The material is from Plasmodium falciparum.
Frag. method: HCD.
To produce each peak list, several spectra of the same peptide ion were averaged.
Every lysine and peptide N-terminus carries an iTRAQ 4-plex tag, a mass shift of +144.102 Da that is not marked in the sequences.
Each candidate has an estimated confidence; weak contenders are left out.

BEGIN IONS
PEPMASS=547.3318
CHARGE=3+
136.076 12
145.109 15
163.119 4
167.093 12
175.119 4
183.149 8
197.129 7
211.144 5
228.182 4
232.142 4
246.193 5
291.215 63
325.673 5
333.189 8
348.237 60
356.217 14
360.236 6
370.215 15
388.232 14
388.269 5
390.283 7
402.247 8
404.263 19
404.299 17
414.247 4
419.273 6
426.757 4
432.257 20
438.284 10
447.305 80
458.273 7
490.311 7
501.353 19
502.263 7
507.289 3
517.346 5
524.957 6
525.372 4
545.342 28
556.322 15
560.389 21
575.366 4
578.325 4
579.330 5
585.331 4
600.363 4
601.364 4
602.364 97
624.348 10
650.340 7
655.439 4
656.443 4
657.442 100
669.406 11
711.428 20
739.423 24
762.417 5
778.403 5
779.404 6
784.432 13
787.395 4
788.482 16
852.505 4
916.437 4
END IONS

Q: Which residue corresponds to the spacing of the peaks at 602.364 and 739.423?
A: With a residue mass of 137.059, histidine (H) matches the gap of 137.059.

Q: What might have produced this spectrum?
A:
1. STVLGHIMPIVGK [secure]

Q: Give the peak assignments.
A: 145.109: whole tag | 183.149: int PI-CO | 211.144: int PI | 232.142: b1 | 291.215: y1 | 333.189: b2 | 348.237: y2 | 370.215: b6++ | 404.263: a3 | 414.247: b3-H2O | 426.757: b7++ | 432.257: b3 | 447.305: y3 | 517.346: a4 | 545.342: b4 | 560.389: y4 | 602.364: b5 | 657.442: y5 | 711.428: a6 | 739.423: b6 | 788.482: y6 | 852.505: b7

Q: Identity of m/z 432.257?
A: m/z 432.257, ion b3, the first 3 residues (STV), charge 1+.

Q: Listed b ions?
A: b1, b2, b3, b4, b5, b6 and b7.

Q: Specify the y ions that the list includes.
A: y1, y2, y3, y4, y5 and y6.